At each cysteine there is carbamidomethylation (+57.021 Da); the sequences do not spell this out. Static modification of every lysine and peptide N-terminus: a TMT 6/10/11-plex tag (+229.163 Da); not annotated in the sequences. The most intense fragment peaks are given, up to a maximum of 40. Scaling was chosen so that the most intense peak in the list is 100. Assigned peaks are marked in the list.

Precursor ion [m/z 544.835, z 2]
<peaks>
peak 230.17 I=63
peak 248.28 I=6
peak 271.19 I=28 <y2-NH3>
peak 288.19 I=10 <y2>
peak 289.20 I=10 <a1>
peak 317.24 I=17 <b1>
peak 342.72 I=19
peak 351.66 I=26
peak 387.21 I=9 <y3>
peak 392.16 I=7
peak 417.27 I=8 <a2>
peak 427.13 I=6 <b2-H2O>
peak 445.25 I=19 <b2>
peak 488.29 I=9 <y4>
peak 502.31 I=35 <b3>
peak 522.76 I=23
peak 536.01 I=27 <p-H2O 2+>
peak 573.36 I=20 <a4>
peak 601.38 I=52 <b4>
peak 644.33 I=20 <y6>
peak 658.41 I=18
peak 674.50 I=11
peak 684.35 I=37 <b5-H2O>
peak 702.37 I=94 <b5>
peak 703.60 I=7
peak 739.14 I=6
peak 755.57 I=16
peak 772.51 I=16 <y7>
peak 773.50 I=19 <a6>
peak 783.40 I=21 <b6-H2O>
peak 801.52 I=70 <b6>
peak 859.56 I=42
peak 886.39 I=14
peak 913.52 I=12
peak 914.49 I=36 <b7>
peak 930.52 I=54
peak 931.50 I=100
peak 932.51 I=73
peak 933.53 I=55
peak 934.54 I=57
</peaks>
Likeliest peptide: SQGVTVLR (near certain)
PTMs: only the fixed ones; Molecular formula: C44[13C]4H86N13[15N]O14; Theoretical neutral mass: 1087.6552 Da; Backbone bonds with an ion: 7 of 7; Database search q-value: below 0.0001; Protein match: Alpha-methylacyl-CoA racemase (Amacr, O09174); Residues: 59-66; Stretches of unproven order: none

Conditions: The sample originates from Mus musculus. Cleaved with trypsin. Instrument of acquisition: Orbitrap Eclipse. Expect fragment mass errors of up to 0.5 m/z.